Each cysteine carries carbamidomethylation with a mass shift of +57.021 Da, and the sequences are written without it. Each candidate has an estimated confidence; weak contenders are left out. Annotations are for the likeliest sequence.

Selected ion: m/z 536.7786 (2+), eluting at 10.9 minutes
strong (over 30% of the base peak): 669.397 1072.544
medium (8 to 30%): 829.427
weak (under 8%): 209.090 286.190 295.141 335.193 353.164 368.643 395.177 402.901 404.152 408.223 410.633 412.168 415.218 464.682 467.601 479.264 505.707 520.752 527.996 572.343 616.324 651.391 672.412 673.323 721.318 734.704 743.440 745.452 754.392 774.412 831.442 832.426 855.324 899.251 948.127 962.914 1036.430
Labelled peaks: y6 = 572.34, y7 +P = 669.40, y8 +C = 829.43, y8++ = 415.22, y9++ +K = 479.26, y7-H2O = 651.39, parent = 1072.54
ID: DKCPTVAGPK 0.65 or something unlisted 0.35

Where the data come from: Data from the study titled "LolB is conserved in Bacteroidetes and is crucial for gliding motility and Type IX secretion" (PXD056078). Sample species: Flavobacterium johnsoniae. Membranes pelleted by ultracentrifugation, inner membrane solubilized with N-lauroylsarcosine; FASP trypsin digestion; nanoElute2 60 min gradient, C18 25 cm column; timsTOF Pro PASEF; PEAKS label-free quantification. Proteins were cut into peptides with trypsin. Instrument for these spectra: timsTOF Pro.